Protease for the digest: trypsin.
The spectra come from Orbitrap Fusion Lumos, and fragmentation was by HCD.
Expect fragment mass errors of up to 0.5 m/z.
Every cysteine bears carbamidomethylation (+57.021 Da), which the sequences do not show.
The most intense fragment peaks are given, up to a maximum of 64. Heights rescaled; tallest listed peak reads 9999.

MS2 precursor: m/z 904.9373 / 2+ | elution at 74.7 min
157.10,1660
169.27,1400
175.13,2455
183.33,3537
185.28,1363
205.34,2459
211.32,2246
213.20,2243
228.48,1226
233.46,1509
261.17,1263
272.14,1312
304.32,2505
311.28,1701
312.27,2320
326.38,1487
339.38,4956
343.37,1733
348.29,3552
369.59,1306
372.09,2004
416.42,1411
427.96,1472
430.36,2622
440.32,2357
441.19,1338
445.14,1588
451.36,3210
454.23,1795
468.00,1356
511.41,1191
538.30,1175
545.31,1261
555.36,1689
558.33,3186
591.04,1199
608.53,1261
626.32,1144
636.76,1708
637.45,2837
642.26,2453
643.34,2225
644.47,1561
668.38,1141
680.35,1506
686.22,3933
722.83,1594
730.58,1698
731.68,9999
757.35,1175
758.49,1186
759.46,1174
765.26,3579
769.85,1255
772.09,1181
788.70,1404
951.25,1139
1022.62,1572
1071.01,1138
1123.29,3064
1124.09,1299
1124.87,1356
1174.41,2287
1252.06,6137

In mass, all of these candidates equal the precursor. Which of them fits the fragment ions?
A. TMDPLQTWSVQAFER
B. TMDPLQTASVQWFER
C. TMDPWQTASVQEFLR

B, TMDPLQTASVQWFER. The b and y ions that match come to 15 for A, 18 for B and 7 for C.

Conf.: 99%
What each peak is: 175.13 y1 | 205.34 a2 | 304.32 y2 | 348.29 b3 | 445.14 b4 | 451.36 y3 | 558.33 b5 | 637.45 y4 | 668.38 b6-H2O | 686.22 b6 | 731.68 y12^2 | 765.26 y5 | 1022.62 y8 | 1123.29 y9 | 1252.06 y10